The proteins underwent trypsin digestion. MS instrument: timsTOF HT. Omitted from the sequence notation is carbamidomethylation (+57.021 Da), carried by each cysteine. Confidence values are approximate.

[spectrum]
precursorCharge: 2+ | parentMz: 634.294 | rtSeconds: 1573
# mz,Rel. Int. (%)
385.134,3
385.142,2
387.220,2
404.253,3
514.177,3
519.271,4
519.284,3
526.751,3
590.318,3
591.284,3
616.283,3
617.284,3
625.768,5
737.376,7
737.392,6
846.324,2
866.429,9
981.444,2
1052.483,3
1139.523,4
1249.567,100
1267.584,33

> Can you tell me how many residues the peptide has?
Peptide length = 11 residues.

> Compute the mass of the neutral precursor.
A neutral mass of 1266.573 Da follows from (m/z − 1.00728) × 2.

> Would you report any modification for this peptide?
Negative.

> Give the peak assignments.
y3 at 404.253; y4 at 519.284; y5 at 590.318; y6 at 737.376; y7 at 866.429; y8 at 981.444; y9 at 1052.483; y9 2+ at 526.751; y10 at 1139.523; y3-NH3 at 387.220; b4-NH3 at 385.134; b5-NH3 at 514.177; b8-H2O at 846.324; precursor at 1267.584

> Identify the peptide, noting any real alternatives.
{"QSADEFADKEK": 0.99}

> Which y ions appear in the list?
y3, y4, y5, y6, y7, y8, y9 and y10.

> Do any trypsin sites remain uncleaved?
1, C-terminal to K9.